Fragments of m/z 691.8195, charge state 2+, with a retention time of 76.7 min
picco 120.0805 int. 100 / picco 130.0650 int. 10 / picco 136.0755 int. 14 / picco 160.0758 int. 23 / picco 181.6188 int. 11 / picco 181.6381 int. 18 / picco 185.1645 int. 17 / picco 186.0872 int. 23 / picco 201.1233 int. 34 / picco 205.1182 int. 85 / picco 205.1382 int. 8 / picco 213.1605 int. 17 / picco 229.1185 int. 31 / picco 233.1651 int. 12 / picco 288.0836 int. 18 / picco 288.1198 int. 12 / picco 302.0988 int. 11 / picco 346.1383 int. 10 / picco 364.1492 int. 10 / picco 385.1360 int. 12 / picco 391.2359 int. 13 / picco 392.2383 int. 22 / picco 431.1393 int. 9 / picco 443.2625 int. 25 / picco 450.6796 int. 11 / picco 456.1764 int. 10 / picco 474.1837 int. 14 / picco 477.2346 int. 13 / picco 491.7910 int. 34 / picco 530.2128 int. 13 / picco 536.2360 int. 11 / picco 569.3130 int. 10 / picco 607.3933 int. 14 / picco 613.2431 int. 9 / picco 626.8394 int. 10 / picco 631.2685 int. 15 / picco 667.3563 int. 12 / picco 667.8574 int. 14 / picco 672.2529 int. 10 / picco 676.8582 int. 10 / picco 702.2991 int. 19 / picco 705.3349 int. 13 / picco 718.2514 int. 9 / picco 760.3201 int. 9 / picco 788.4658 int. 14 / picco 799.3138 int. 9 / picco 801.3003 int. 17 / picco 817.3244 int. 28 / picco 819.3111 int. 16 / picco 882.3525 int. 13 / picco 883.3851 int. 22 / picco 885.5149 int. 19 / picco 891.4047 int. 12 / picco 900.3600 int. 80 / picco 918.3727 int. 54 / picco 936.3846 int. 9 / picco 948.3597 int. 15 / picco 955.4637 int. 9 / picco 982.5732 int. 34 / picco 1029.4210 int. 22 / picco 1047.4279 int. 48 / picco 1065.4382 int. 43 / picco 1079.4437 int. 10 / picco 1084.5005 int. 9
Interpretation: VEDGETADTFIVS
Assignment confidence: 0.99
PTMs: none | Molecular formula: C59H91N13O25 | Theoretical neutral mass: 1381.6249 Da | Matched intensity: 52% | Cleavages seen: 8 of 12 | Observed mass: 1381.624 Da | Specificity: one end was not made by the enzyme
Peak identities: imm F (120.0805), y2 (205.1182), b9-H2O (900.3600), b9 (918.3727), b10-H2O (1047.4279), b10 (1065.4382), a2 (201.1233), b2 (229.1185), b8 (817.3244), b7 (702.2991), internal-IV-CO (185.1645), internal-IV (213.1605), b6 (631.2685), internal-DTFI (477.2346), b5 (530.2128), internal-GET (288.1198), internal-EDG (302.0988), internal-DTF-H2O (346.1383), internal-DTF (364.1492), b8-H2O (799.3138), b6-H2O (613.2431), internal-EDGE (431.1393)

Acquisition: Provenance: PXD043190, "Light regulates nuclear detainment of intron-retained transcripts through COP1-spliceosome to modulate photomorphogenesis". This one is from Arabidopsis thaliana. The sample: genotype: DCS2 overexpression (YFP tag); treatment: immunoprecipitation bait DCS2 (YFP tag). Proteolysis was carried out with trypsin. The fragmentation method was HCD, and the measurements were made on Orbitrap Fusion.